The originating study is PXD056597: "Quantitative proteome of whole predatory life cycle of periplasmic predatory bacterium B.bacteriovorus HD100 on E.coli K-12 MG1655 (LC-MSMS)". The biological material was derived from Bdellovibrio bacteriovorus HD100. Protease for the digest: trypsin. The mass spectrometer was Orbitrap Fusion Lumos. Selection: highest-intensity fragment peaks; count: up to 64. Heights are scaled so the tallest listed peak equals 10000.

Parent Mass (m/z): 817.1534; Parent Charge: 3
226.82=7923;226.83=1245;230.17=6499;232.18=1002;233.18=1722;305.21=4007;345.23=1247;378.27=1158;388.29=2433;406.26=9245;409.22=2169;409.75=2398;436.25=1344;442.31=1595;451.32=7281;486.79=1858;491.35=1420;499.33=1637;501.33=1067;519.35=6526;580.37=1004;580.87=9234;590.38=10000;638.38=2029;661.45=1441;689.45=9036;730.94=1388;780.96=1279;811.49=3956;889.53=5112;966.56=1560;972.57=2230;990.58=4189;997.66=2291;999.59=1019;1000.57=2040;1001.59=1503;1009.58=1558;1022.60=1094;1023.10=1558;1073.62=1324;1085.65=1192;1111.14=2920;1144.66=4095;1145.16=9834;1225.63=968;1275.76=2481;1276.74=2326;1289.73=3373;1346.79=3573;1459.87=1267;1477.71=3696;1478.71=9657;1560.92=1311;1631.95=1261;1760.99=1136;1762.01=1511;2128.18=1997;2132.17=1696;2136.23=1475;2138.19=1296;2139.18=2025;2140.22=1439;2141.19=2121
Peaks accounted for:
305.21,whole tag
378.27,a1
406.26,b1
442.31,y2²⁺
451.32,y1
491.35,a2
499.33,y3²⁺
501.33,b2-H2O
519.35,b2
580.87,y4²⁺
590.38,b3
638.38,y5²⁺
661.45,a4
689.45,b4
780.96,y8²⁺
889.53,b6
972.57,b7-H2O
990.58,b7
997.66,y3
1022.60,y13²⁺
1023.10,y13²⁺ 13C
1085.65,b8-H2O
1275.76,y5
1289.73,b10
1346.79,y6
1459.87,y7
1560.92,y8
1631.95,y9
1760.99,y10
Candidates: {"[TMTpro]-TIAVEATLADYNK[TMTpro]K[TMTpro]": "99%"}
Elemental formula: C92[13C]21H188N20[15N]6O32
Calculated monoisotopic mass: 2448.4410 Da
Mass error: -1.1 ppm
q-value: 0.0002
Source protein: Molybdopterin oxidoreductase, iron-sulfur binding subunit (hmoA, Q6MML9)
Location: 748-761
Taxon: Bdellovibrio bacteriovorus
Precursor neutral mass: 2448.438 Da